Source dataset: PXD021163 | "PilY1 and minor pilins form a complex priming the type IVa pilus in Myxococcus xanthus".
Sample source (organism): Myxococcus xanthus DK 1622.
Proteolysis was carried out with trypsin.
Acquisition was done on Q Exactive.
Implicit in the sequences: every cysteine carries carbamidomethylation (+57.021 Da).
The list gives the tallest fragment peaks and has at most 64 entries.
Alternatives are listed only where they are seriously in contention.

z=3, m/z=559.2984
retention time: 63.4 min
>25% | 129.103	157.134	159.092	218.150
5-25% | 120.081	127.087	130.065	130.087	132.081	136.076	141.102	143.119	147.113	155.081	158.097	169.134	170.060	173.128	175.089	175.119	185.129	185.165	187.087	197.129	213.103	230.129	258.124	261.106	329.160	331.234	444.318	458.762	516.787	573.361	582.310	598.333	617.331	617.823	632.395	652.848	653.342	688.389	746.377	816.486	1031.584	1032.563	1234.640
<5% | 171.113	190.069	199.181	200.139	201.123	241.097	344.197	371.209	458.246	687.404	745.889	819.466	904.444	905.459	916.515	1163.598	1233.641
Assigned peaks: {"y_1-H2O": 129.10, "y_1-NH3": 130.09, "y_1": 147.11, "a_2": 157.13, "imm(W)": 159.09, "b_2": 185.13, "y_2-H2O": 200.14, "y_2-NH3": 201.12, "y_2": 218.15, "int. WA-CO": 230.13, "int. WA": 258.12, "int. WAA": 329.16, "y_3": 331.23, "b_3": 371.21, "y_4": 444.32, "y_9(2+)": 516.79, "y_5": 573.36, "y_10(2+)": 582.31, "y_11(2+)": 617.82, "y_12(2+)": 653.34, "y_6": 688.39, "y_13(2+)": 746.38, "y_7": 816.49, "y_9": 1032.56, "y_10": 1163.60, "y_11": 1234.64}
Candidates:
1) ALWAAMSEKN[Deamidated]ELLAK, 99%
Modified residues: deamidation on N10
Molecular formula: C75H122N18O23S
Theoretical neutral mass: 1674.8651 Da
Error: +4.9 ppm
Matched intensity: 64%
Protein's organism: Myxococcus xanthus
Precursor neutral mass: 1674.873 Da